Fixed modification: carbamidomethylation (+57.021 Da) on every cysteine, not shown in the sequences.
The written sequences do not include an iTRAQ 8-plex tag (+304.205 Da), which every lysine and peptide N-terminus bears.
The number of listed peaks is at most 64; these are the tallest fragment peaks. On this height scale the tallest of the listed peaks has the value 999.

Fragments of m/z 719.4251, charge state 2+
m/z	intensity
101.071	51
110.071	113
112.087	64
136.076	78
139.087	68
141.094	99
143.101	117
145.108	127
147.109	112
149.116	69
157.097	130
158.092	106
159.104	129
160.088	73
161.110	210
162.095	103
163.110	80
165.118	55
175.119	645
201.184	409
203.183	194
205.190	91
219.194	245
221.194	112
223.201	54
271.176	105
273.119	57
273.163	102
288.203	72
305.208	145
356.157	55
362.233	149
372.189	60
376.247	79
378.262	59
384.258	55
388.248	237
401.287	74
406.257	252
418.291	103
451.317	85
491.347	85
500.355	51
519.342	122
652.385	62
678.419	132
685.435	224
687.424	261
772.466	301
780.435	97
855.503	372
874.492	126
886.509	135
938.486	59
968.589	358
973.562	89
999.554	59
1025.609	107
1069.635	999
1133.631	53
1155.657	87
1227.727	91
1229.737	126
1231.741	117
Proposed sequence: TLM[+15.9949]SGQVLLR
Conf.: 99%
Alternative assignments: none found
Mods: oxidation on M3
Elemental formula: C55[13C]7H112N17[15N]O18S
Calculated mass: 1436.8328 Da
Mass error: +2.0 ppm
Neutral mass: 1436.836 Da
Stretches of unproven order: G5-Q6
Peaks accounted for:
ion	m/z
Imm-Q	101.071
Imm-R-NH3	112.087
y1-NH3	158.092
y1	175.119
y2-NH3	271.176
int(SGQ)	273.119
y2	288.203
int(SGQV)	372.189
a1	378.262
y3-NH3	384.258
y3	401.287
b1	406.257
a2	491.347
y4	500.355
b2	519.342
y6	685.435
parent-CH4SO^2	687.424
y7	772.466
y8-CH4SO	855.503
b6-CH4SO	874.492
b6	938.486
y9-CH4SO	968.589
b7-CH4SO	973.562

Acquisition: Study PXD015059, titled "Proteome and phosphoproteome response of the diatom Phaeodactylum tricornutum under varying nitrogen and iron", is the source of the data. Organism of origin: Phaeodactylum tricornutum. The sample: material: cells. Enzyme: trypsin. Which instrument? LTQ Orbitrap Velos.